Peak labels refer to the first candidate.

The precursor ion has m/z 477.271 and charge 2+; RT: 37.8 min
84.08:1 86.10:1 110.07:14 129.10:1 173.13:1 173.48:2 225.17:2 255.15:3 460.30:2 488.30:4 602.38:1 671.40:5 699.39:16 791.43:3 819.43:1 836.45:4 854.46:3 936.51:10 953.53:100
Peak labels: 255.15 y(2) | 488.30 b(4) | 699.39 b(6) | 836.45 b(7) | 819.43 b(7)-NH3 | 460.30 a(4) | 671.40 a(6) | 953.53 p | 86.10 L/I immonium | 110.07 H immonium
Ranking:
1. RIFAPNHV [90%]
Modified residues: none
Chemical formula: C44H68N14O10
Calculated mass: 952.5243 Da
Share of listed intensity explained: 86%
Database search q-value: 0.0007
Order not shown by the fragments: R1-A4, P5-N6

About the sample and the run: Sample origin: Homo sapiens. Sample conditions: run type: fraction series; strain: SK-N-MC expressing HLA-A*02:01; material: cells; health: Ewing sarcoma; treatment: untreated; extract: HLA class I peptides (bb7.2 immunoprecipitation); fraction: 6. Protease treatment was omitted before the peptides were measured. Acquisition instrument: Orbitrap Fusion.